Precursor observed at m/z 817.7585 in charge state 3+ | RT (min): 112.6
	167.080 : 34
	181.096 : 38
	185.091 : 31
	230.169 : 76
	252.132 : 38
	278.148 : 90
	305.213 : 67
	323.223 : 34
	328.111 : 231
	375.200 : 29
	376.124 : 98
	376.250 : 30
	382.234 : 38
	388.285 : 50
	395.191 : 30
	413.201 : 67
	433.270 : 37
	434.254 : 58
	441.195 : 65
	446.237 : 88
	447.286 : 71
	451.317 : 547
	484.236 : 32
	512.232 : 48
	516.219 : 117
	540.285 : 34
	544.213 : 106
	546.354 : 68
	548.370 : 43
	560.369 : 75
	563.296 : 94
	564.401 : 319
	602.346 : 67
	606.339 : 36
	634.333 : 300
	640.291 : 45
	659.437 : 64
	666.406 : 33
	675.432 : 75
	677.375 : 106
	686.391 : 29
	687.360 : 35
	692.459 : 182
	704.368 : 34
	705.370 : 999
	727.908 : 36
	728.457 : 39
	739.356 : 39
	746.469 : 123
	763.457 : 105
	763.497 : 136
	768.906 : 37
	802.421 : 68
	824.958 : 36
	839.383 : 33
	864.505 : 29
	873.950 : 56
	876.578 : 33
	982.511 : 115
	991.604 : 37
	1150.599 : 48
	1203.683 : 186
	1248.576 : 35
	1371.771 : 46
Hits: {"(tmtpro)-EEAAPPT(ph)PAPDDLAQLK(tmtpro)": "99%"}
PTMs: a TMTpro tag on the N-terminus, phosphorylation on T7 and a TMTpro tag on K17
Molecular formula: C93[13C]14H174N21[15N]4O37P
Monoisotopic mass: 2450.2591 Da
Matched intensity: 74%
Stretches of unproven order: P6-T7, P8-A9, P10-D11
Peak assignments: 451.317 is y1+ | 564.401 is y2+ | 692.459 is y3+ | 763.497 is y4+ | 876.578 is y5+ | 991.604 is y6+ | 1203.683 is y8+ | 602.346 is y8++ | 1371.771 is y10+ | 686.391 is y10++ | 873.950 is y13++ | 434.254 is b1+ | 563.296 is b2+ | 634.333 is b3+ | 705.370 is b4+ | 802.421 is b5+ | 1248.576 is b9+ | 675.432 is y3-NH3+ | 746.469 is y4-NH3+ | 727.908 is y11-H3PO4++ | 824.958 is y13-H3PO4++ | 687.360 is b4-H2O+ | 982.511 is b7-H3PO4+ | 1150.599 is b9-H3PO4+ | 606.339 is a3+ | 677.375 is a4+ | 328.111 is int. PDD | 376.124 is int. PPT(ph) | 441.195 is int. PDDL | 512.232 is int. PDDLA | 544.213 is int. PPT(ph)PA | 640.291 is int. PDDLAQ | 305.213 is tag ion

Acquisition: Sample details: fraction: 1. Protein digestion was performed with trypsin. Frag. method: HCD.